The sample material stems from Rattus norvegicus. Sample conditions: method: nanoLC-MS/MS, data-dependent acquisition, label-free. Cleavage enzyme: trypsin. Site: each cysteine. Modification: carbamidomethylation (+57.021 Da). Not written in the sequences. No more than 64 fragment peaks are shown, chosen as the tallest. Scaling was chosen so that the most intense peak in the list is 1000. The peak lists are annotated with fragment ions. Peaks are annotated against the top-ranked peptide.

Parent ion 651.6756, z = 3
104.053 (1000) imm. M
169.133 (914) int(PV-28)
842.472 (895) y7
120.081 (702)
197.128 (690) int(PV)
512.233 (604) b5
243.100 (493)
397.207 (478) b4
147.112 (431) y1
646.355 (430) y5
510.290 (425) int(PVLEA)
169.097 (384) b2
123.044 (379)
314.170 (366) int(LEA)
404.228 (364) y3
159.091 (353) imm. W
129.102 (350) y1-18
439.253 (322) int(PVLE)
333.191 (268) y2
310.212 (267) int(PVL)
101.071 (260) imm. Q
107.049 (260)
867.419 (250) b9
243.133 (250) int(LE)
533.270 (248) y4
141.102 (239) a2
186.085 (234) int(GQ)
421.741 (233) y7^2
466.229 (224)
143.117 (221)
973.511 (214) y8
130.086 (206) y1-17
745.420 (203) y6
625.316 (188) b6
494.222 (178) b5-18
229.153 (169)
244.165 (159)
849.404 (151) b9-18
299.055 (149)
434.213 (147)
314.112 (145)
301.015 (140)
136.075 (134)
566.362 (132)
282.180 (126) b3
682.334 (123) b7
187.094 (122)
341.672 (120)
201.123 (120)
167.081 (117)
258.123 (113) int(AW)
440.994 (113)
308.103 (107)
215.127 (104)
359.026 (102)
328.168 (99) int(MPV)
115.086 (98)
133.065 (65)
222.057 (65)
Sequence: PALDDLGQGLMPVLEAWK - almost certain
Chemical formula: C89H141N21O26S | Theoretical neutral mass: 1952.0077 Da | Intensity explained: 72% | Cleavages seen: 15 of 17 | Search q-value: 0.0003 | Protein match: Apolipoprotein A-I (Apoa1, P04639) | Position in protein: 226-243 | Organism: Rattus norvegicus | Precursor neutral mass: 1952.005 Da | Order not fixed by the main ion series: P1-A2, Q8-G9